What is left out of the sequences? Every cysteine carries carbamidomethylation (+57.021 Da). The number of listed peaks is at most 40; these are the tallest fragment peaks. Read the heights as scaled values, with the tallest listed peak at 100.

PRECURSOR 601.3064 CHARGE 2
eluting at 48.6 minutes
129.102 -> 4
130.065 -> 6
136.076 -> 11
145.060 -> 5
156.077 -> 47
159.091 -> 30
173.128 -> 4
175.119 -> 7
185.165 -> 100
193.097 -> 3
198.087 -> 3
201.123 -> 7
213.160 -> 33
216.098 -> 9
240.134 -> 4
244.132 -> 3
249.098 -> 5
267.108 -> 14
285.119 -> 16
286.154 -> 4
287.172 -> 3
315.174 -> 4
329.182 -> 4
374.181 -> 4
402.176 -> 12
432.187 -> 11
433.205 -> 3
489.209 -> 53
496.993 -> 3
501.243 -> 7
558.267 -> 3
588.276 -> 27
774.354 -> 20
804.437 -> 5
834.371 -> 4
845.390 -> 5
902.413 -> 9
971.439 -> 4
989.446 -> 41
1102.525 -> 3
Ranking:
  VLSGAWVGFEH (prob. 99%)
Formula: C57H80N14O15 | Bonds covered: 10 of 10 | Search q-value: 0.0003
What each peak is:
int. SG 145.060
y1 156.077
W immonium 159.091
int. LS-CO 173.128
a2 185.165
int. SGA-H2O 198.087
int. LS 201.123
b2 213.160
int. SGA 216.098
y2-H2O 267.108
y2 285.119
int. WV 286.154
int. LSGA 329.182
int. SGAW 402.176
y3 432.187
int. VGFE 433.205
y4 489.209
y5 588.276
y6 774.354
y7 845.390
y8 902.413
y9-H2O 971.439
y9 989.446
y10 1102.525

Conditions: Organism: Homo sapiens. Sample conditions: material: lens fiber cells; extract: urea-insoluble fraction; lens region: outer nucleus. Proteolytic enzyme: trypsin. Instrument = Q Exactive; fragmentation = HCD.